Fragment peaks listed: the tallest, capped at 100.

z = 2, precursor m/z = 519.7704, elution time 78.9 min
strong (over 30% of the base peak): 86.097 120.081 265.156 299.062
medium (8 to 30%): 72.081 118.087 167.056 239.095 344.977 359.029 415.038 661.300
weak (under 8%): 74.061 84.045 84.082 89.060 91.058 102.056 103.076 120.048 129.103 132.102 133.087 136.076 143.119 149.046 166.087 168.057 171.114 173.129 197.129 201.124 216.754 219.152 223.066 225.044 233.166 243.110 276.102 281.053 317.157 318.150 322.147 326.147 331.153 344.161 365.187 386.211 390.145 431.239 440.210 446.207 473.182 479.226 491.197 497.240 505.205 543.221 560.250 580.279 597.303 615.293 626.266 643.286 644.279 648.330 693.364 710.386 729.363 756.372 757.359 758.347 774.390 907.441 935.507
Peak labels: 118.087 -> y(1) +V, 265.156 -> y(2) +F, 171.114 -> b(2) +GL, 318.150 -> b(3) +M(ox), 446.207 -> b(4) +Q, 560.250 -> b(5) +N, 661.300 -> b(6) +T, 774.390 -> b(7) +I, 543.221 -> b(5)-17, 597.303 -> b(6)-64, 643.286 -> b(6)-18, 644.279 -> b(6)-17, 710.386 -> b(7)-64, 756.372 -> b(7)-18, 757.359 -> b(7)-17, 143.119 -> a(2), 243.110 -> internal QN, 276.102 -> internal M(ox)Q, 326.147 -> internal QNT-18, 344.161 -> internal QNT, 390.145 -> internal M(ox)QN, 491.197 -> internal M(ox)QNT, 72.081 -> immonium V, 74.061 -> immonium T, 84.045 -> immonium Q-17, 86.097 -> immonium L/I, 120.081 -> immonium F
Likeliest peptide: GLM(ox)QNTIFV (99%)
PTMs: oxidation on M3 | Mass error: +4.5 ppm | Explained intensity: 57% | Backbone bonds with an ion: 7 of 8 | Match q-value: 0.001 | From protein: TBC1 domain family member 16 (TBC1D16, Q8TBP0) | Precursor neutral mass: 1037.526 Da | Stretches of unproven order: G1-L2

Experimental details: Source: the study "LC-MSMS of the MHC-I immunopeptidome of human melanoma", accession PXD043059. The sample analysed here came from Homo sapiens. Sample details: extract: MHC class I immunoprecipitated peptides. Which protease was used? None; the peptides were measured undigested. Mass spectrometer: orbitrap.